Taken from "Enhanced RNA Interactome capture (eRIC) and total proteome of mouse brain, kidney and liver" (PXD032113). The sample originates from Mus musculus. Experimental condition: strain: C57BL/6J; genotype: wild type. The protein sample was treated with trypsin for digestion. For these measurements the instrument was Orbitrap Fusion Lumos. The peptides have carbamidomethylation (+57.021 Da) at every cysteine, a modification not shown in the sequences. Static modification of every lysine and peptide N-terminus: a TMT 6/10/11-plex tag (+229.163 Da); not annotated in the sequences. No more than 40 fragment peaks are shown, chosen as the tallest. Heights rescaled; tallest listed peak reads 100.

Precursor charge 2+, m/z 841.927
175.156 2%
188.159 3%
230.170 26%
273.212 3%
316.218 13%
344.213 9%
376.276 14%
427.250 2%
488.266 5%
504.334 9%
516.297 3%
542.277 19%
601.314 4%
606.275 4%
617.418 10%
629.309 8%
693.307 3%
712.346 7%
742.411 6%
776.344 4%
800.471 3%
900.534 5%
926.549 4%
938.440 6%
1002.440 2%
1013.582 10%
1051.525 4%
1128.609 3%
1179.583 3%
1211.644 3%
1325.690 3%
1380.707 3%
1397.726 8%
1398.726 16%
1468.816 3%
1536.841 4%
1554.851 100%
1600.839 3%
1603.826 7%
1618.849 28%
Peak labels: y1+ +K = 376.276 | y2+ +Q = 504.334 | y3+ +L = 617.418 | b1+ +N = 344.213 | b3+ +M[Oxidation]D = 606.275 | b4+ +S = 693.307 | y6-CH4SO+ = 926.549 | y7-CH4SO+ = 1013.582 | y8-CH4SO+ = 1128.609 | b2-CH4SO+ = 427.250 | b3-CH4SO+ = 542.277 | b4-CH4SO+ = 629.309 | b5-CH4SO+ = 776.344 | b7-CH4SO+ = 1002.440 | a1+ = 316.218 | cleaved tag = 230.170
Best candidate: NM[Oxidation]DSM[Oxidation]PELQK
Estimated probability: 0.99
Other candidates: none found
PTMs: oxidation on M2 and oxidation on M5
Elemental formula: C64[13C]8H121N15[15N]2O24S2
Calculated monoisotopic mass: 1681.8421 Da
Matched intensity: 38%
Cleavages seen: 6 of 9
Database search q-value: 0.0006
Protein match: Regulator of nonsense transcripts 1 (Upf1, Q9EPU0)
Position in protein: 573-582
Species: Mus musculus
Precursor neutral mass: 1681.839 Da